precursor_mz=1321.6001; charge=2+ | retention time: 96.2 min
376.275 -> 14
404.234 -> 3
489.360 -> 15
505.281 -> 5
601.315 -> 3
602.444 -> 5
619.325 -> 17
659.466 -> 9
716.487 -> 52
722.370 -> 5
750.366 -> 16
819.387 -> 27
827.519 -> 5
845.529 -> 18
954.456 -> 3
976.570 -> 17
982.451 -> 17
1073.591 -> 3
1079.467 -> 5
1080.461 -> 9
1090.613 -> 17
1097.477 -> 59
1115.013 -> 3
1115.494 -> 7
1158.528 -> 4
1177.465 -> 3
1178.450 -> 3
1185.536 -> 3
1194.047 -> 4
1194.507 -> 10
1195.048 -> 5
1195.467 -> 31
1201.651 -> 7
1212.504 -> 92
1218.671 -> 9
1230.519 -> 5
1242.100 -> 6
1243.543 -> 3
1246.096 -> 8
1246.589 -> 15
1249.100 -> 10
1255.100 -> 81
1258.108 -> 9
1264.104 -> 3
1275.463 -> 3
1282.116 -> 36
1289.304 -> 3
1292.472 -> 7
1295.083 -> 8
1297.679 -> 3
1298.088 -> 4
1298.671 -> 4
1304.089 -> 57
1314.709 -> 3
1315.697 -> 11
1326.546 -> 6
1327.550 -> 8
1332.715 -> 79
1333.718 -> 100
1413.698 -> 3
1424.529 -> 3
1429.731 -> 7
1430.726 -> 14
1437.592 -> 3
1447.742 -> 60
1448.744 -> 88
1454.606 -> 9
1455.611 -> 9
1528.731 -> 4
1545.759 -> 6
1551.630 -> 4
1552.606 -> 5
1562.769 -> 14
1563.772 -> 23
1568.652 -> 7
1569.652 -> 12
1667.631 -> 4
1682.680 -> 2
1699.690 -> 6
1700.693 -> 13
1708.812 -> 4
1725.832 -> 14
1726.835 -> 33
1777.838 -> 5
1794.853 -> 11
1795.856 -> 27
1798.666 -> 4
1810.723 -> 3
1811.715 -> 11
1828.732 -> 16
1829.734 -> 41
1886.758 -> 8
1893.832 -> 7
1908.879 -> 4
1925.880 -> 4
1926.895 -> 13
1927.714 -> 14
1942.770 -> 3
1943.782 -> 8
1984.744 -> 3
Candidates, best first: {"[TMT6plex]-SSTNMS[Phospho]YDDNQNMEGGLLK[TMT6plex]": 0.99}
Mods: a TMT 6/10/11-plex tag on the N-terminus, phosphorylation on S6 and a TMT 6/10/11-plex tag on K19; Precursor mass error: +1.9 ppm; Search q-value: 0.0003; Protein match: Myosin E, putative (PF3D7_0613900, C6KSY1); Species: Plasmodium falciparum; Precursor neutral mass: 2641.186 Da; Residues the ladder does not order: S1-S2
Peak identities: 376.28 y1+, 489.36 y2+, 602.44 y3+, 659.47 y4+, 716.49 y5+, 845.53 y6+, 976.57 y7+, 1090.61 y8+, 1218.67 y9+, 1332.72 y10+, 1447.74 y11+, 1562.77 y12+, 1725.83 y13+, 404.23 b2+, 505.28 b3+, 619.33 b4+, 750.37 b5+, 1424.53 b10+, 827.52 y6-H2O+, 1073.59 y8-NH3+, 1201.65 y9-NH3+, 1314.71 y10-H2O+, 1315.70 y10-NH3+, 1429.73 y11-H2O+, 1430.73 y11-NH3+, 1708.81 y13-NH3+, 1794.85 y14-H3PO4+, 1925.88 y15-H3PO4+, 601.32 b4-H2O+, 819.39 b6-H3PO4+, 982.45 b7-H3PO4+, 1097.48 b8-H3PO4+, 1212.50 b9-H3PO4+, 1292.47 b9-H2O+, 1326.55 b10-H3PO4+, 1454.61 b11-H3PO4+, 1568.65 b12-H3PO4+, 1699.69 b13-H3PO4+, 1828.73 b14-H3PO4+, 1942.77 b16-H3PO4+, 722.37 a5+, 1327.55 b10-H3PO4+ isotope, 1333.72 y10+ isotope, 1448.74 y11+ isotope, 1455.61 b11-H3PO4+ isotope, 1563.77 y12+ isotope, 1569.65 b12-H3PO4+ isotope

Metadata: Source species: Plasmodium falciparum 3D7. Sample conditions: strain: 3D7 DiCre PP7-HA:loxP; material: schizonts (saponin-lysed parasite pellet); medium: RPMI 1640 with Albumax II in human erythrocytes; extract: SMOAC phosphopeptide enrichment, basic reversed-phase fractionation; tmt channels: vehicle (DMSO) vs rapamycin-induced PP7 disruption, 5 each; fraction: fraction 4. Protease for the digest: trypsin. Mass spectrometer Orbitrap Eclipse, fragmentation CID.